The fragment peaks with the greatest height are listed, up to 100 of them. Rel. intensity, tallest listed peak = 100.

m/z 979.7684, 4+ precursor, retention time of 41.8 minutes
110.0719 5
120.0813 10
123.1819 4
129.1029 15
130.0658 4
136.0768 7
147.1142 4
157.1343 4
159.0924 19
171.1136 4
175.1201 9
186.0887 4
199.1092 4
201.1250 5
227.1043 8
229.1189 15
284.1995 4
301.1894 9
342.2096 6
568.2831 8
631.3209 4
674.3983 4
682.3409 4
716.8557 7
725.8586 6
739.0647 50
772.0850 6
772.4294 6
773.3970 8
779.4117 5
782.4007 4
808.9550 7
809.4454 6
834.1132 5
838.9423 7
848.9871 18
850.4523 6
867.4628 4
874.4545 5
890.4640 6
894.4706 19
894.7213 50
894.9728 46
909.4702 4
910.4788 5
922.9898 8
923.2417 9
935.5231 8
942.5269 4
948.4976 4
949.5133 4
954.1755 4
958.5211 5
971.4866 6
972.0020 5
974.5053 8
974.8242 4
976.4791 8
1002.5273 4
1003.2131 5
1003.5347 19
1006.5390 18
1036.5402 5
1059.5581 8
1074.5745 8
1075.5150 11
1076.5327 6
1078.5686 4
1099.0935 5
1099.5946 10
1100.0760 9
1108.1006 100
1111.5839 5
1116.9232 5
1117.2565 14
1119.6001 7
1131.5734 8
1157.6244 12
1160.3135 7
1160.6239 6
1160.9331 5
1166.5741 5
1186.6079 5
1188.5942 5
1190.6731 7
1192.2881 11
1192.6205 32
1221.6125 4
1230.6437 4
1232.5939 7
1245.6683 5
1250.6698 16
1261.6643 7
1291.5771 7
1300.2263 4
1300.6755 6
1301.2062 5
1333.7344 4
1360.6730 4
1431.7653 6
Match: LDLPEGANVFNFVWVPGGSKGDGDKIVTLTDTERLR (high)
Modified residues: none
Monoisotopic mass: 3915.0167 Da
Error: +7.1 ppm
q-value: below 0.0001
Protein: FG-GAP repeat protein (DVU_3190, Q725K4)
Position in protein: 352-387
Measured neutral mass: 3915.044 Da
What each peak is: 120.0813 is imm(F), 159.0924 is imm(W), 175.1201 is y1, 186.0887 is internal AN, 199.1092 is internal PE-CO, 201.1250 is a2, 227.1043 is internal PE, 229.1189 is b2, 674.3983 is y5, 739.0647 is y21^3, 772.0850 is y22^3, 808.9550 is y14^2, 834.1132 is y23^3, 890.4640 is y7, 894.4706 is y33^4, 894.7213 is y33^4 M+1, 894.9728 is y16^2, 909.4702 is b9, 954.1755 is y26^3, 1059.5581 is y20^2, 1099.0935 is y21-H2O^2, 1099.5946 is y21-H2O^2 M+1, 1108.1006 is y21^2, 1116.9232 is y31^3, 1117.2565 is y31^3 M+1, 1157.6244 is y22^2, 1192.2881 is y33^3, 1192.6205 is y33^3 M+1, 1250.6698 is y23^2
Probably co-isolated: AVLVLGHMNPDTDSIIAAIGVADLM(ox)TKR/3 at m/z 979.86, with 171.1136 is b2, 284.1995 is b3, 779.4117 is y6, 850.4523 is y7, 935.5231 is b9, 949.5133 is y8, 1006.5390 is y9

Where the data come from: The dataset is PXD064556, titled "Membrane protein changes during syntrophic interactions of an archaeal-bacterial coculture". Organisms in this study: Nitratidesulfovibrio vulgaris str. Hildenborough and Methanococcus maripaludis S2. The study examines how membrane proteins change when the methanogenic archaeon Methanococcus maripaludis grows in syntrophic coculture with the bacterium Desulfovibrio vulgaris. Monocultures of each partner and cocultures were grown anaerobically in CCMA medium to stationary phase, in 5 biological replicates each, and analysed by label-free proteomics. Recorded for this sample: material: whole cells; medium: CCMA medium, anaerobic, 37 °C; time: stationary phase. For digestion, trypsin was used. Note that the data were acquired on Orbitrap Exploris 480 with HCD fragmentation.